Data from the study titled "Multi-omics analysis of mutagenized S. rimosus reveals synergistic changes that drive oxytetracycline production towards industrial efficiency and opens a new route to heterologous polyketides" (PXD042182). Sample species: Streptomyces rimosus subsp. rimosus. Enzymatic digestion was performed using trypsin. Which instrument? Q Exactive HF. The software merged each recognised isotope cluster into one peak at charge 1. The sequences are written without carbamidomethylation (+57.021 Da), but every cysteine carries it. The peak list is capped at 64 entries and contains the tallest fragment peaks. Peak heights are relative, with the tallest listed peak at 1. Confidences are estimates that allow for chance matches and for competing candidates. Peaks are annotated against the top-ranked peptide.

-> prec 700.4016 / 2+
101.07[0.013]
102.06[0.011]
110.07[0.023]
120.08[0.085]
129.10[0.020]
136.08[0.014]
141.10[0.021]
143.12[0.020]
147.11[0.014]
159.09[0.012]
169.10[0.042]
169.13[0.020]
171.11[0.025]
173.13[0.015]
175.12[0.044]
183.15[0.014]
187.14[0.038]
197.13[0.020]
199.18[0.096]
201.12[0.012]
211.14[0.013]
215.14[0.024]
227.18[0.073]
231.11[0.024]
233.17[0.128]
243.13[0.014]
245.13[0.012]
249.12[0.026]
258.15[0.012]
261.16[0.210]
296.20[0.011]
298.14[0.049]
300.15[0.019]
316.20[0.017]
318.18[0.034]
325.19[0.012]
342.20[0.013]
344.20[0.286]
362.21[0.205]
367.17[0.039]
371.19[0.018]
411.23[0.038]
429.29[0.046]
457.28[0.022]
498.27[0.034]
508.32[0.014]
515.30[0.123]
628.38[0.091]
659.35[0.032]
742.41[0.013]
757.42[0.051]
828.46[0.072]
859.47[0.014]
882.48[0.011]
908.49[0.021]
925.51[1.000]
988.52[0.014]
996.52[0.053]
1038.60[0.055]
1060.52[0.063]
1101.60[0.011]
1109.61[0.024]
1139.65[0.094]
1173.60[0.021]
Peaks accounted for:
175.12 → y1 +R
515.30 → y5
628.38 → y6 +L
757.42 → y7 +E
828.46 → y8 +A
925.51 → y9 +P
1038.60 → y10 +L
1139.65 → y11 +T
261.16 → b2 +LF
362.21 → b3 +T
498.27 → y5-NH3
908.49 → y9-NH3
344.20 → b3-H2O
457.28 → b4-H2O
233.17 → a2
141.10 → int PA-CO
169.10 → int PA
183.15 → int LP-CO
187.14 → int TL-CO
197.13 → int TL-H2O
211.14 → int LP
215.14 → int TL
231.11 → int FT-H2O
243.13 → int EL
249.12 → int FT
298.14 → int PAE
411.23 → int LPAE
102.06 → immonium E
120.08 → immonium F
Peptide candidates: {"LFTLPAELPAATR": 0.99}
Modified residues: none; Calculated monoisotopic mass: 1398.7871 Da; Mass error: +1.1 ppm; Matched intensity: 77%; Bond coverage: 8 of 12; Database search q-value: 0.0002; Protein's organism: Streptomyces rimosus; Neutral mass: 1398.789 Da; Residues the ladder does not order: L1-F2, P9-T12